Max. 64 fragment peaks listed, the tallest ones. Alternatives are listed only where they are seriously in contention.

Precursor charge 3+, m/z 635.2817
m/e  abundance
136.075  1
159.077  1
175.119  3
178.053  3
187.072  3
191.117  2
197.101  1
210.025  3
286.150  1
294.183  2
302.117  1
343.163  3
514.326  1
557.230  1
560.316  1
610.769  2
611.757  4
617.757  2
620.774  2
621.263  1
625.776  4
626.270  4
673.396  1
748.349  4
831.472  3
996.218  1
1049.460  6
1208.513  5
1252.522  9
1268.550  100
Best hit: ENELTSDPNNGPNDPYK
Certainty: tentative
Observed mass: 1902.823 Da
Matched peaks:
- immonium Y, 136.08
- b12, 1268.55

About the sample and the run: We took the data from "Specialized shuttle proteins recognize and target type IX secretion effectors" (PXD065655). The analysed material came from Flavobacterium johnsoniae. Experimental condition: strain: CJ1827 (streptomycin-resistant derivative of ATCC 17061); material: cell lysate; medium: Casitone Yeast Extract (CYE); extract: anti-GFP co-immunoprecipitation after DSSO cross-linking. Protein cleavage by trypsin. The data come from Q Exactive Plus. Fragments with a clear isotope pattern were recalculated as singly charged ions.